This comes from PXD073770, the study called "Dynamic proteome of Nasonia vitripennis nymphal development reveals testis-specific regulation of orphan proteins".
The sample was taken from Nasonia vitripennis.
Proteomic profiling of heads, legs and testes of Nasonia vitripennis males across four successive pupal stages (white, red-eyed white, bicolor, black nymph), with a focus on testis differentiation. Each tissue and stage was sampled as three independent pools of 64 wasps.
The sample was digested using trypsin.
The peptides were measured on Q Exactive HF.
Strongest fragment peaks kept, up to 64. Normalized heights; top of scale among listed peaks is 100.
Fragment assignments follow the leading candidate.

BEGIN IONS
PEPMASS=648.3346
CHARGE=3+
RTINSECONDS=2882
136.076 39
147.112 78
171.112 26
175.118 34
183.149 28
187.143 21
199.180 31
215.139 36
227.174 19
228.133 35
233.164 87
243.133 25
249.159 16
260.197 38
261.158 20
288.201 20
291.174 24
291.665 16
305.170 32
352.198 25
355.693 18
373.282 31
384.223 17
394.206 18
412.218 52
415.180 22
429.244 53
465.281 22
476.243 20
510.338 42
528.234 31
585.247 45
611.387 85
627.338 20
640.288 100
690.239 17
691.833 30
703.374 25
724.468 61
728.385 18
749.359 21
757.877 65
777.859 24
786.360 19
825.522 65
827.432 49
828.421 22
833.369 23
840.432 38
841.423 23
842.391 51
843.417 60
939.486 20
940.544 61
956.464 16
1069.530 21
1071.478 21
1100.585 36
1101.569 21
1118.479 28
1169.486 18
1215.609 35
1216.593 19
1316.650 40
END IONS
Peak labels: 147.11 y1; 187.14 y3 2+; 199.18 int. LL-CO; 215.14 int. TL; 227.17 int. LL; 260.20 y2; 305.17 b6-H2O 2+; 352.20 int. LTH; 355.69 b7-H2O 2+; 373.28 y3; 412.22 b4-NH3; 415.18 int. PTTD; 429.24 b4; 465.28 int. LTHL; 510.34 y4; 611.39 y5; 627.34 b6; 690.24 int. PTTDC(cam)D; 724.47 y6; 728.39 b7; 749.36 y13-NH3 2+; 757.88 y13 2+; 825.52 y7; 842.39 b15 2+; 843.42 b8; 940.54 y8; 1100.59 y9; 1118.48 b10; 1215.61 y10; 1316.65 y11
Top hit: KVSNPTTDC(cam)DTLTHLLK
Conf.: very high
Modifications: carbamidomethylation on C9
Chemical formula: C82H139N23O29S
Monoisotopic mass: 1941.9830 Da
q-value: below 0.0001
Residues the ladder does not order: K1-N4, P5-T6